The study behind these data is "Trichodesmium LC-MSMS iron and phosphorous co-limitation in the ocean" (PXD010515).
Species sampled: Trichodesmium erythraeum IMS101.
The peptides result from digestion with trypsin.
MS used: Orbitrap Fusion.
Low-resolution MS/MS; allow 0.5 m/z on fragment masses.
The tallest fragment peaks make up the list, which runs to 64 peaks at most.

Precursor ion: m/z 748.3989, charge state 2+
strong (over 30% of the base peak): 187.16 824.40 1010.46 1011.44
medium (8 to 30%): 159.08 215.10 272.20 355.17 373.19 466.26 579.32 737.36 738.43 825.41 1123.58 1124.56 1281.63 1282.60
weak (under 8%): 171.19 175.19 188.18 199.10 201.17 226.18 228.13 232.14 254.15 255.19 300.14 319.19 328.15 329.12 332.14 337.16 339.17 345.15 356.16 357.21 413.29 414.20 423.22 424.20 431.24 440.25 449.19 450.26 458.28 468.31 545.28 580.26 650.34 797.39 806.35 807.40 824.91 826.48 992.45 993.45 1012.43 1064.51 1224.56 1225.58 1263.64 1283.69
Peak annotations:
175.19,y1 +R
232.14,y2 +G
319.19,y3 +S
466.26,y4 +F
579.32,y5 +L
650.34,y6 +A
737.36,y7 +S
824.40,y8 +S
1010.46,y9 +W
1123.58,y10 +I
1224.56,y11 +T
1281.63,y12 +G
215.10,b2 +TL
272.20,b3 +G
373.19,b4 +T
449.19,y4-17
806.35,y8-18
807.40,y8-17
992.45,y9-18
1263.64,y12-18
254.15,b3-18
355.17,b4-18
468.31,b5-18
187.16,a2
345.15,a4
458.28,a5
159.08,W immonium
580.26,y5 iso1
738.43,y7 iso1
1011.44,y9 iso1
1124.56,y10 iso1
1225.58,y11 iso1
1282.60,y12 iso1
Sequence: TLGTIWSSALFSGR (0.99)
Modifications: none | Molecular formula: C68H106N18O20 | Calculated mass: 1494.7831 Da | Mass error: +0.1 ppm | Share of listed intensity explained: 81% | Bond coverage: 12 of 13 | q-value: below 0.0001 | Protein: Coproporphyrinogen III oxidase (Tery_2218, Q112X7) | Location: 350-363 | Protein's organism: Trichodesmium erythraeum | Measured neutral mass: 1494.783 Da